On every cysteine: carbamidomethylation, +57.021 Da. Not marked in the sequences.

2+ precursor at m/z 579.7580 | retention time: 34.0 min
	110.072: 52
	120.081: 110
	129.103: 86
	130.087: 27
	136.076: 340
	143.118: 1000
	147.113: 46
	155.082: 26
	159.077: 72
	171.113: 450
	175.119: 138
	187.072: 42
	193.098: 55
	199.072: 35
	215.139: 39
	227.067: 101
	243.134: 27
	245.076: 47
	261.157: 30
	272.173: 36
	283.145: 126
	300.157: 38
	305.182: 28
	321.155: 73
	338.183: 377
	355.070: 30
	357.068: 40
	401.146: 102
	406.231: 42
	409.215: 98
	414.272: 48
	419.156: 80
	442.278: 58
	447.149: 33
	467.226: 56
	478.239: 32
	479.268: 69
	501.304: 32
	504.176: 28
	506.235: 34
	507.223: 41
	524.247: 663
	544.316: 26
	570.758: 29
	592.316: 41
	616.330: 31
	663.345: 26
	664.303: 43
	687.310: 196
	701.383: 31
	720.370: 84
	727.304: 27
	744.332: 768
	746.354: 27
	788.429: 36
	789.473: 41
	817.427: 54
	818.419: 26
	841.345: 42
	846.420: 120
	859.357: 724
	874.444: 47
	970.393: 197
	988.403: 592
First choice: GLEDGYGEYR [confident]
Mods: none; Elemental formula: C50H71N13O19; Error: +2.2 ppm; Matched intensity: 76%; Backbone bonds with an ion: 8 of 9; Protein match: Alsin (ALS2, Q96Q42); Protein's organism: Homo sapiens; Measured neutral mass: 1157.501 Da; Stretches of unproven order: G1-L2
Identified fragments: 175.12 y1 | 338.18 y2 | 467.23 y3 | 524.25 y4 | 687.31 y5 | 744.33 y6 | 859.36 y7 | 988.40 y8 | 171.11 b2 | 300.16 b3 | 321.16 y2-NH3 | 506.24 y4-H2O | 507.22 y4-NH3 | 727.30 y6-NH3 | 841.35 y7-H2O | 970.39 y8-H2O | 143.12 a2 | 570.76 precursor-H2O++ | 159.08 GE-CO internal | 187.07 GE internal | 215.14 LE-CO internal | 227.07 ED-H2O internal | 243.13 LE internal | 245.08 ED internal | 136.08 imm. Y

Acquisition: The sample was obtained from Homo sapiens. The fragments were produced by HCD.